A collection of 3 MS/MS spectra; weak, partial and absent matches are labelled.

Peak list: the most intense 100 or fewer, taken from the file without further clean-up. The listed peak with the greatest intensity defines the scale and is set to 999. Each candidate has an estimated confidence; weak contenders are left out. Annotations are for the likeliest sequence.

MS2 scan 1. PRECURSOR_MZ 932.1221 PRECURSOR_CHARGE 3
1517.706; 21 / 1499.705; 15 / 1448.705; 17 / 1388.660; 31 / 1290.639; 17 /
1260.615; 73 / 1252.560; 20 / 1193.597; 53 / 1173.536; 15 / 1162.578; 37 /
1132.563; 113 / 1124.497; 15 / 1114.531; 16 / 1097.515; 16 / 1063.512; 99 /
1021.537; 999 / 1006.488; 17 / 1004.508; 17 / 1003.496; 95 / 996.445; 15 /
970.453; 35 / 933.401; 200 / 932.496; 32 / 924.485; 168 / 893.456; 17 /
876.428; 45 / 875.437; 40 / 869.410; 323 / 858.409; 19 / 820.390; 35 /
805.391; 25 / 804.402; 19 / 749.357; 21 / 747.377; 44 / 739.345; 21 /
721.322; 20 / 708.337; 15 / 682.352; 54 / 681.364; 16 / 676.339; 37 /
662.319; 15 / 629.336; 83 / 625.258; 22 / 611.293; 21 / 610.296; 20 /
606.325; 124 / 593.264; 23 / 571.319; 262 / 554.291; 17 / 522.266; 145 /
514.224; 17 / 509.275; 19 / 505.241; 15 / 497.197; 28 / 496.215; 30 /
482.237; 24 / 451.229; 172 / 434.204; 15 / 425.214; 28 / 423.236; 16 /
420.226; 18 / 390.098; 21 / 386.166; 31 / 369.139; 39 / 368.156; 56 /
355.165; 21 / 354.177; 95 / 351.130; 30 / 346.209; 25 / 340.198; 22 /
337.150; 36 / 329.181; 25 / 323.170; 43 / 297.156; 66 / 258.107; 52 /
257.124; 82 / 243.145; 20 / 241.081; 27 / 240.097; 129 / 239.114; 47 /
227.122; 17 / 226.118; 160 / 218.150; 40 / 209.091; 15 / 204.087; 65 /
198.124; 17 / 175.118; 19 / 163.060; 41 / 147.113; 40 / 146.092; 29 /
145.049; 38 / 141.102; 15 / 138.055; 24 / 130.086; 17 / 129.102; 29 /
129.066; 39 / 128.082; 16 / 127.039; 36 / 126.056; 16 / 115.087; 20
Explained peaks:
y1-H2O	129.102
y1-NH3	130.086
a2	141.102
y1	147.113
internal PQ-CO	198.124
y2	218.150
internal PQ	226.118
internal PQ isotope	227.122
internal QQ	257.124
internal QQ(deam)	258.107
b3	297.156
internal PQP	323.170
y3-NH3	329.181
y3	346.209
internal QPQ	354.177
internal QQQ(deam)	386.166
internal PQQA	425.214
internal PQPQ	451.229
internal QPQQ	482.237
b5-NH3	505.241
internal QQQQ(deam)	514.224
b5	522.266
y5-NH3	554.291
y5	571.319
internal PQQQQ	610.296
internal PQPQPQ	676.339
y6-NH3	682.352
b7	747.377
b8-NH3	858.409
b8	875.437
y8	924.485
b9	1003.496
b9 isotope	1004.508
y9	1021.537
b10-NH3	1114.531
y10-NH3	1132.563
b12	1388.660
b13	1517.706
Top candidate: APQPQPQQQQQ(deam)QEQQPPQQPQQAK [30%]; or APQPQPQQQQQQ(deam)EQQPPQQPQQAK [30%]; or APQPQPQQQQ(deam)QQEQQPPQQPQQAK [30%]

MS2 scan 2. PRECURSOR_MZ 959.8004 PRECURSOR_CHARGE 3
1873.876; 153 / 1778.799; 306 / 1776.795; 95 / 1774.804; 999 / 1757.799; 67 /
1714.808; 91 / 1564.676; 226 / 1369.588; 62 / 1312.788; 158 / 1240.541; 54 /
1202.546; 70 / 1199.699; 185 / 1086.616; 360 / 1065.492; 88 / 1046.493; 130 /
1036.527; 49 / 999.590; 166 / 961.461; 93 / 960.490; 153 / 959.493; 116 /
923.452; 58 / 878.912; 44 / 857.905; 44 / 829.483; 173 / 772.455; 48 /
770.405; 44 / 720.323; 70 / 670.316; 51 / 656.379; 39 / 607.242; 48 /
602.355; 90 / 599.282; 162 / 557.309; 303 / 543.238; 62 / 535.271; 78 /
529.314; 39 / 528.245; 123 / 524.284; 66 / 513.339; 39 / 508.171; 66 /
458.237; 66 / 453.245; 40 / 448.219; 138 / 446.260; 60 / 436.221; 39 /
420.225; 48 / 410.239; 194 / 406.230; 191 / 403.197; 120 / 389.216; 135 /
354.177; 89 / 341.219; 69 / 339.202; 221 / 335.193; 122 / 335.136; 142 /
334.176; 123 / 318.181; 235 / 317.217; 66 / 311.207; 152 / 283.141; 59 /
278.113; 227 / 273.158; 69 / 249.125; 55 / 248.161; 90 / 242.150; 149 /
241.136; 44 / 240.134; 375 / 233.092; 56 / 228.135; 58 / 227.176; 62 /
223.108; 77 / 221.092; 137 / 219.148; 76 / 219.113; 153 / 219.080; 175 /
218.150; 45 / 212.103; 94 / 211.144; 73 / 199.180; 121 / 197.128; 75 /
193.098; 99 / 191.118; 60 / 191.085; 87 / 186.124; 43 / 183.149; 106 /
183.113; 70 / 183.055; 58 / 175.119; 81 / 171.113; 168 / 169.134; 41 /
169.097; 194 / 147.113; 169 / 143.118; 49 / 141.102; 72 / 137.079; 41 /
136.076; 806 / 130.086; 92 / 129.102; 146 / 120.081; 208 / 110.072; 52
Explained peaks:
immonium H	110.072
immonium F	120.081
y1-H2O	129.102
y1-NH3	130.086
immonium Y	136.076
immonium Y isotope	137.079
a2	143.118
y1	147.113
b2	171.113
internal PAA	240.134
internal PAA isotope	241.136
internal AAV	242.150
y2	248.161
internal NPA	283.141
internal VAF	318.181
b3	334.176
internal GYN	335.136
y3	335.193
internal PAAV	339.202
internal NPAA	354.177
internal AVAF	389.216
y4	406.230
internal PAAVA	410.239
a4	420.225
b4	448.219
b5-NH3	528.245
y5	535.271
internal PAAVAF	557.309
b6-NH3	599.282
b7-NH3	670.316
y19²⁺	1046.493
y10	1065.492
y11	1202.546
y14	1564.676
y16	1774.804
y17	1873.876
Top candidate: IGYNPAAVAFVPISGW(diox)HGDNMLEASTK [85%]

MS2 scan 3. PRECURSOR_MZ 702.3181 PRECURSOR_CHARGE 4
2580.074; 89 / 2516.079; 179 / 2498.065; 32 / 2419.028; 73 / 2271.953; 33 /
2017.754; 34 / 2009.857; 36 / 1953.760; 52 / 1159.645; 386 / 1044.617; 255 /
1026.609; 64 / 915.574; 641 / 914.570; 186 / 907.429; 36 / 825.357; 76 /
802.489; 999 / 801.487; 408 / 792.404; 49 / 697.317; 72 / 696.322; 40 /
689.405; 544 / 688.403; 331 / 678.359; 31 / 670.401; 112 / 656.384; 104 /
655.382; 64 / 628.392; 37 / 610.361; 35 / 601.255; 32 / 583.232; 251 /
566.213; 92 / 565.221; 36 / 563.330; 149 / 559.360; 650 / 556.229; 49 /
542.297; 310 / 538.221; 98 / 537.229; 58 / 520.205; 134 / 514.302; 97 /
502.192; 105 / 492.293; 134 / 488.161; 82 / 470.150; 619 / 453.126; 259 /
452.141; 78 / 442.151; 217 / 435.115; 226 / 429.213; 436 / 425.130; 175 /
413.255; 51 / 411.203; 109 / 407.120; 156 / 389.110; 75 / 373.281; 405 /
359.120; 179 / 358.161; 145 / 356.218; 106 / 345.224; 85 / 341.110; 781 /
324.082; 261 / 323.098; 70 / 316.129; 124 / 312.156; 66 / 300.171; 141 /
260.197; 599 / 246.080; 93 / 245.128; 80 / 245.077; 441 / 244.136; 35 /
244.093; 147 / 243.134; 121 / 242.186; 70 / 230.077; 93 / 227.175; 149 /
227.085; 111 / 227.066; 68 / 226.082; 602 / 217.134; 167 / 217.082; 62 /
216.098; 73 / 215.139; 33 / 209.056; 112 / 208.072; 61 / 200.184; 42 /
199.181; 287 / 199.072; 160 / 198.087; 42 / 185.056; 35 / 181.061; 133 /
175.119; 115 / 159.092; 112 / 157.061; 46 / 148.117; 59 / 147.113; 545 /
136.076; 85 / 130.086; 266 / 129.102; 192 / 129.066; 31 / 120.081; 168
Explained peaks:
immonium F	120.081
immonium Y	136.076
y1	175.119
a2	199.181
a2 isotope	200.184
b2	227.175
y3	345.224
y4	492.293
y5	563.330
y6	678.359
y7	792.404
y8	907.429
y21-CH4SO	2271.953
y22-CH4SO	2419.028
y23-CH4SO	2516.079
y23	2580.074
Top candidate: ILPFFDM(ox)AYQGFATGSVDNDAFAVR, carrying a calcium ion in place of two protons (+37.947 Da) at an undetermined site [40%]

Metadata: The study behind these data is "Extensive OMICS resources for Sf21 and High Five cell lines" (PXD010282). Species listed for the study: Spodoptera frugiperda and Trichoplusia ni. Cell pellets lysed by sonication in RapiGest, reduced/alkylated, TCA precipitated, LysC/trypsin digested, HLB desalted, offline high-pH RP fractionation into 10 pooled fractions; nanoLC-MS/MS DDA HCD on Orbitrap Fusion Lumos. Cleaved with trypsin. Fragment peaks have been charge-reduced to 1+ wherever their charge could be determined.